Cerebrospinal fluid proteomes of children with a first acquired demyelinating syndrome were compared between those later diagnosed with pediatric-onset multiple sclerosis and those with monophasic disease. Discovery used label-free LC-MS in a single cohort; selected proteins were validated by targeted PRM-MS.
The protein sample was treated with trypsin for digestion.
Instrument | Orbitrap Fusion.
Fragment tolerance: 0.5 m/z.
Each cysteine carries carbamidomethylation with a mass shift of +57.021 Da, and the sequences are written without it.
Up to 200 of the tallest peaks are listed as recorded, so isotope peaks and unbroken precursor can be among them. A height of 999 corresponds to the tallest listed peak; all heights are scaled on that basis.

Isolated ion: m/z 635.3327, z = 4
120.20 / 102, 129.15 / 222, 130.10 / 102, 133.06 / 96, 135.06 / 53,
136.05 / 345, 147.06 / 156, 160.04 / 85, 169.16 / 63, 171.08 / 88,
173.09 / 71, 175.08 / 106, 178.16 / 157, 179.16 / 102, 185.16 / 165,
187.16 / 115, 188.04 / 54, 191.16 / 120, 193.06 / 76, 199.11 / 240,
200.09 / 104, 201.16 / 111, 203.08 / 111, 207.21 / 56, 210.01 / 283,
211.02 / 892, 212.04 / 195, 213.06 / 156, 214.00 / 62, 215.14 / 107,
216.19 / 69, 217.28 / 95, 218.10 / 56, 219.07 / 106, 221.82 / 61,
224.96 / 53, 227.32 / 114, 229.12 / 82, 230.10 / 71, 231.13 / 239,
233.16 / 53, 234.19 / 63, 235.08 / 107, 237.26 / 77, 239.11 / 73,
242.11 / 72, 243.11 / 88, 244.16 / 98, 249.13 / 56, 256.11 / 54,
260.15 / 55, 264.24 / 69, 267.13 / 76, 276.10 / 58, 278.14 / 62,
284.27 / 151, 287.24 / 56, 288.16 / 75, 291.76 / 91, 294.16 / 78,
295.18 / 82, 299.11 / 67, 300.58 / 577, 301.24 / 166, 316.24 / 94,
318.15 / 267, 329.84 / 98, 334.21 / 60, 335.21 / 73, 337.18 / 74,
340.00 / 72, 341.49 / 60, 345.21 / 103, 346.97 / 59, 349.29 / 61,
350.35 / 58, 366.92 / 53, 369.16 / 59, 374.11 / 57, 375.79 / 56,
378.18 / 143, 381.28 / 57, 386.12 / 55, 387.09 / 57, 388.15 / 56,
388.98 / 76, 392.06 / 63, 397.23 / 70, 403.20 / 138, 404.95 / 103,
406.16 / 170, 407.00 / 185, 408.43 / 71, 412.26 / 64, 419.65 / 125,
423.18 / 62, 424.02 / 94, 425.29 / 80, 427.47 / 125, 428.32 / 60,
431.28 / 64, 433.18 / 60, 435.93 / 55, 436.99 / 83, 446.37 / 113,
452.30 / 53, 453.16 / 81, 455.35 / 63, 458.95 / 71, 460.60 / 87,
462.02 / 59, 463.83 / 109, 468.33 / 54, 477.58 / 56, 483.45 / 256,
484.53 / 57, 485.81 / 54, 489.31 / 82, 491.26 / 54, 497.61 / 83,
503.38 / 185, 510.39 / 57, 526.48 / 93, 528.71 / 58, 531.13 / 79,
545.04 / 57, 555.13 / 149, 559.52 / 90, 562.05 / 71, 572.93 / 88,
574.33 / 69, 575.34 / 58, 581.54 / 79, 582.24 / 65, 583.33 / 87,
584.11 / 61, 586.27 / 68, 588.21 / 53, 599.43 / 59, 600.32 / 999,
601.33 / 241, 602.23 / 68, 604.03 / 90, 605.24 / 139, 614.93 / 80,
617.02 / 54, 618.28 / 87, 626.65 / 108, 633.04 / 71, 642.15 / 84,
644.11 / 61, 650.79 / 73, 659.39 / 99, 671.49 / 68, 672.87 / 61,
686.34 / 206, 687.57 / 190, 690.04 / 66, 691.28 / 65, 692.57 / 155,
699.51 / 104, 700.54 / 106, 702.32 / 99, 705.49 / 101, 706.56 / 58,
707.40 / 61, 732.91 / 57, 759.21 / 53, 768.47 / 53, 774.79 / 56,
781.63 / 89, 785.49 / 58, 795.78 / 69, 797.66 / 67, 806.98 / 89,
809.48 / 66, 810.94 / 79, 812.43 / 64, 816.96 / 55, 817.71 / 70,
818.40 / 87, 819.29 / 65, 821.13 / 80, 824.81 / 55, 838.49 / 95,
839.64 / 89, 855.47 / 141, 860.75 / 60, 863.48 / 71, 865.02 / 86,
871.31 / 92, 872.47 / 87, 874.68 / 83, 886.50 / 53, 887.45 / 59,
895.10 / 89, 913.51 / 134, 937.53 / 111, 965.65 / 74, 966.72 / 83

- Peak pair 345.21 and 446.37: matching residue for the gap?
  Spacing 101.16 -> threonine (T), residue mass 101.05.

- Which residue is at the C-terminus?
  Arginine (R)

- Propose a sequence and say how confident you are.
  TEFLSNYLTNVDDITLVPGTLGR
Chance of being right: 99%

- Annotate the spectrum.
  imm F = 120.20, imm Y = 136.05, y1 = 175.08, b2 = 231.13, y6^2+ = 300.58, y3 = 345.21, b3 = 378.18, y4 = 446.37, b4 = 491.26, y5 = 503.38, y6 = 600.32, y6 13C = 601.33, b11^2+ = 642.15, y7 or b12^2+ = 699.51, b7 = 855.47, y9 = 913.51

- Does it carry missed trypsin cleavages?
  No.

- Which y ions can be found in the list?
  y1, y3, y4, y5, y6 and y9.

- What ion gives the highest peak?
  m/z 600.32 corresponds to y6, i.e. the last 6 residues (PGTLGR), charge 1+.

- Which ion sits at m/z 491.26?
  The ion b4 gives the peak at m/z 491.26; it corresponds to the first 4 residues (TEFL), charge 1+.